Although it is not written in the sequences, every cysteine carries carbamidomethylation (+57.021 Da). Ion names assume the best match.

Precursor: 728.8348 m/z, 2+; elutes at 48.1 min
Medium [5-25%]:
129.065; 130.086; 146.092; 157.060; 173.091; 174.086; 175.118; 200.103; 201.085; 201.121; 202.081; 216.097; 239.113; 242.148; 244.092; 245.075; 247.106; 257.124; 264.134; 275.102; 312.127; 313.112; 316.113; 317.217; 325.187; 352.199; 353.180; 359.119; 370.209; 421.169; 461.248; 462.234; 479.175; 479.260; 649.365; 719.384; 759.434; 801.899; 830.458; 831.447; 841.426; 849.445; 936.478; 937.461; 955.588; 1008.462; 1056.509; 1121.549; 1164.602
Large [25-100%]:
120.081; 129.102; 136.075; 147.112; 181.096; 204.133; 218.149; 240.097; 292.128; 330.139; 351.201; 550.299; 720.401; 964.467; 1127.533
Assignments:
- immonium Y, 136.08
- y5, 550.30
- y3, 351.20
- b3, 330.14
- y1-H2O, 129.10
- y10, 1127.53
- y9, 964.47
- y2, 204.13
- y1, 147.11
- internal QY, 292.13
- y7, 720.40
- immonium F, 120.08
- y6, 649.37
- b2, 202.08
- b3-H2O, 312.13
- internal SQ, 216.10
- y8, 849.45
- y1-NH3, 130.09
- internal EA, 201.09
- y4-NH3, 462.23
- y4, 479.26
- internal DEA, 316.11
- a2, 174.09
- b3-NH3, 313.11
- internal AQ, 200.10
- internal AVA, 242.15
- internal DE, 245.08
- internal AVAQ, 370.21
- y4-H2O, 461.25
- internal QY-CO, 264.13
- internal EA-CO, 173.09
- internal YDEA, 479.18
- y6^2+, 325.19
Match: NSQYDEAVAQFGK
Match probability: 99%
Modifications: none | Chemical formula: C63H93N17O23 | Explained intensity: 65% | Backbone bonds with an ion: 11 of 12 | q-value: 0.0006 | Taxon: Mus musculus | Measured neutral mass: 1455.655 Da | Order not shown by the fragments: N1-S2

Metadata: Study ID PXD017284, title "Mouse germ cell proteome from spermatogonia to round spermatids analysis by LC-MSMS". Biological source: Mus musculus. For digestion, trypsin was used. The instrument was Q Exactive HF, and the fragmentation method was HCD.